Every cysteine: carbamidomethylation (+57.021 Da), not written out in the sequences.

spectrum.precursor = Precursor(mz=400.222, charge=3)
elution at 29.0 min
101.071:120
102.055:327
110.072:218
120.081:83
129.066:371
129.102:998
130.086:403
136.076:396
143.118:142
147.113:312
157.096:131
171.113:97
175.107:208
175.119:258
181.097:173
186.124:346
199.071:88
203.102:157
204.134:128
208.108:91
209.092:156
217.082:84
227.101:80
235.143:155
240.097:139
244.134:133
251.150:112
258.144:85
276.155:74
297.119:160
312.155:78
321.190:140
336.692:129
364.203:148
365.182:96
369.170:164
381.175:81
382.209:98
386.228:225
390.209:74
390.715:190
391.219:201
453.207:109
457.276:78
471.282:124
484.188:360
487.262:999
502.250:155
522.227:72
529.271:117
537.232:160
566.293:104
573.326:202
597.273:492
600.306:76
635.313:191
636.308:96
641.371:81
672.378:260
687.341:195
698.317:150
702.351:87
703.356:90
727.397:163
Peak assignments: 101.071 -> immonium Q; 102.055 -> a1; 175.119 -> y1; 240.097 -> b2-H2O; 244.134 -> y4 2+; 297.119 -> b3-H2O; 336.692 -> y6 2+; 386.228 -> y7 2+; 390.209 -> y3; 471.282 -> y9 2+; 487.262 -> y4; 566.293 -> b6-H2O; 672.378 -> y6
Proposed sequence: EQGLVGKPSQR
Posterior probability: 99%
Also possible: nothing close
Backbone bonds with an ion: 6 of 10; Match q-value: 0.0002; Precursor neutral mass: 1197.644 Da

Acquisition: The sample under study is from Mus musculus. The sample: genotype: wild type; material: forebrain; extract: integral membrane fraction (carbonate-extracted); time: adult. Proteins were digested with trypsin.